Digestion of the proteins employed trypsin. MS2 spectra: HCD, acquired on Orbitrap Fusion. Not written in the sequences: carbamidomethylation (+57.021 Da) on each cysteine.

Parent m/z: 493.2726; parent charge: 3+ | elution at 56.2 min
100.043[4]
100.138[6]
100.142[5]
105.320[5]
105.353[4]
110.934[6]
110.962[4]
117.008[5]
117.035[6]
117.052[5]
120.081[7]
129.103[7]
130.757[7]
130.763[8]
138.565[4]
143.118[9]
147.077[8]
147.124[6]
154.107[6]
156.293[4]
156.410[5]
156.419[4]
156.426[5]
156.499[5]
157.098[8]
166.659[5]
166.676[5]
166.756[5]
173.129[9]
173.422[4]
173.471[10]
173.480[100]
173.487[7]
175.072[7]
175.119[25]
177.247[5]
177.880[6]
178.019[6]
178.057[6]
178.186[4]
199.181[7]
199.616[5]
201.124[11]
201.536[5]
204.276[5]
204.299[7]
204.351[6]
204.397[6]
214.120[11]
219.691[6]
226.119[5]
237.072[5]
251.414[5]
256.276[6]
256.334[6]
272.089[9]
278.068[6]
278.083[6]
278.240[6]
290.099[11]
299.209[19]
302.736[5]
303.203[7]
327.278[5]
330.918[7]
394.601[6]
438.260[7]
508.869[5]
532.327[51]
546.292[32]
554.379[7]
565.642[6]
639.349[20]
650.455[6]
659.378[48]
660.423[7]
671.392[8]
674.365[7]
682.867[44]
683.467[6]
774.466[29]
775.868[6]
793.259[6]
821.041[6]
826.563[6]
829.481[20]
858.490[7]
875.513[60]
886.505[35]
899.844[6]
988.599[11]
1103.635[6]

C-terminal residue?
Arginine, written R.

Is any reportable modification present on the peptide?
None to report.

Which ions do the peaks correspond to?
875.51 = y(7), 532.33 = y(4), 682.87 = y(12)++, 774.47 = y(6), 175.12 = y(1), 639.35 = y(11)++, 988.60 = y(8), 201.12 = b(2), 290.10 = int SSD, 173.13 = a(2), 272.09 = int SSD-H2O, 858.49 = y(7)-NH3, 120.08 = imm F, 438.26 = y(7)++, 660.42 = y(5), 1103.64 = y(9)

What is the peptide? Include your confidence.
1. ISSSDITNKPFIR (0.99)